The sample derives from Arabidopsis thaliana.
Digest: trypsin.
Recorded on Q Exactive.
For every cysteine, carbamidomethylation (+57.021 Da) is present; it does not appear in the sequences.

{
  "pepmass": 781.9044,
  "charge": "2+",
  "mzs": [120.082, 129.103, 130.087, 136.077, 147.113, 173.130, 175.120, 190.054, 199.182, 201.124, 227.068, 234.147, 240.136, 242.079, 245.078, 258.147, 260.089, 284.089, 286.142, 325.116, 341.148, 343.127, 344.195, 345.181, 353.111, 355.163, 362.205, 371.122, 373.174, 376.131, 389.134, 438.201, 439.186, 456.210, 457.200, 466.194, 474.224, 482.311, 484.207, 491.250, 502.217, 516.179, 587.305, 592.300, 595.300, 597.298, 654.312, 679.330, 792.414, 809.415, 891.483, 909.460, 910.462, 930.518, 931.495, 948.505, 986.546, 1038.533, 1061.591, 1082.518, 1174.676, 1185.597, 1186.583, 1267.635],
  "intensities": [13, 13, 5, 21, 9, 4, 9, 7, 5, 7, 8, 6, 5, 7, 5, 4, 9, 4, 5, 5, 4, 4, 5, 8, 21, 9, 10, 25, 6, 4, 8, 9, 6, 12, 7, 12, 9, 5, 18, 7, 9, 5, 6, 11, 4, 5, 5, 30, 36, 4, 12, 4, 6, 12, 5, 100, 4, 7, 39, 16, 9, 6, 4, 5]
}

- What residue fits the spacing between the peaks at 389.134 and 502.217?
  The separation is 113.083, consistent with leucine or isoleucine (L/I) at residue mass 113.084.

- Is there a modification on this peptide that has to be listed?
  No reportable modification.

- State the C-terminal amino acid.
  K (lysine).

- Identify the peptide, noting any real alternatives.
  * EDGSLIGVLSTEQSK	0.99

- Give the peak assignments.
  948.505 y9, 1061.591 y10, 792.414 y7, 679.330 y6, 371.122 b4-H2O, 484.207 b5-H2O, 129.103 y1-H2O, 891.483 y8, 592.300 y5, 362.205 y3, 474.224 y4-NH3, 502.217 b5, 1174.676 y11, 147.113 y1, 260.089 internal DGS, 345.181 y3-NH3, 389.134 b4, 227.068 b2-H2O, 242.079 internal DGS-H2O, 491.250 y4, 201.124 internal SL, 234.147 y2, 373.174 internal DGSL, 344.195 y3-H2O, 245.078 b2, 240.136 internal GSL-H2O, 654.312 b7-H2O, 130.087 y1-NH3, 173.130 internal SL-CO, 258.147 internal GSL, 284.089 b3-H2O